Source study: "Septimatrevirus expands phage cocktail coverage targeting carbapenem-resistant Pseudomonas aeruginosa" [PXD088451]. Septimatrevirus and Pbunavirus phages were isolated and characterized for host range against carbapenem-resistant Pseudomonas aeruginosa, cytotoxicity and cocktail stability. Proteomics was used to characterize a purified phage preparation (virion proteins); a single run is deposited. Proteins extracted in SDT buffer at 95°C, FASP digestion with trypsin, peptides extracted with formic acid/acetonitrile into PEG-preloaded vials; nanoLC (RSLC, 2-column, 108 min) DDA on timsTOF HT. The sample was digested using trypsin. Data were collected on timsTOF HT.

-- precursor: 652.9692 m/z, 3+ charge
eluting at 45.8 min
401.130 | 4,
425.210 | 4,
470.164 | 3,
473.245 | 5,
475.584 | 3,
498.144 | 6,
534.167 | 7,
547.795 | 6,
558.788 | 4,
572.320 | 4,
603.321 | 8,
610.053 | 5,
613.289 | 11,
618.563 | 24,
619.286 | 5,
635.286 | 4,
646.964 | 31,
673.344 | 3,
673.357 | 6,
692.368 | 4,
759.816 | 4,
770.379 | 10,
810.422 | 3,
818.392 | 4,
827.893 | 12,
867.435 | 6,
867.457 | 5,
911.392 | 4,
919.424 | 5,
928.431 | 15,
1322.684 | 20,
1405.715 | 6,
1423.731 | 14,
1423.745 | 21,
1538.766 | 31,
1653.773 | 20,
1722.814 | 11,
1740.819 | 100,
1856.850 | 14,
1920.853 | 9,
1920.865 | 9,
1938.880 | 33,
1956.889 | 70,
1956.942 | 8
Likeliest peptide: TDSDDTDINLGHTVNPSR
Estimated confidence: confident
Not ruled out: none close
Calculated mass: 1955.8821 Da; Precursor mass error: +1.9 ppm; Explained intensity: 64%; Backbone bonds with an ion: 12 of 17; Precursor neutral mass: 1955.886 Da; Residues whose order the peaks leave open: D7-I8, N9-L10, N15-R18
Matched peaks: 401.130 -> b4-H2O; 473.245 -> y4; 534.167 -> b5; 547.795 -> y10(2+); 572.320 -> y5; 619.286 -> y17(3+); 646.964 -> precursor-H2O(3+); 673.357 -> y6; 810.422 -> y7; 818.392 -> y15-H2O(2+); 867.435 -> y8; 919.424 -> y17-H2O(2+); 928.431 -> y17(2+); 1322.684 -> y12; 1405.715 -> y13-H2O; 1423.731 -> y13; 1538.766 -> y14; 1653.773 -> y15; 1722.814 -> y16-H2O; 1740.819 -> y16; 1956.889 -> precursor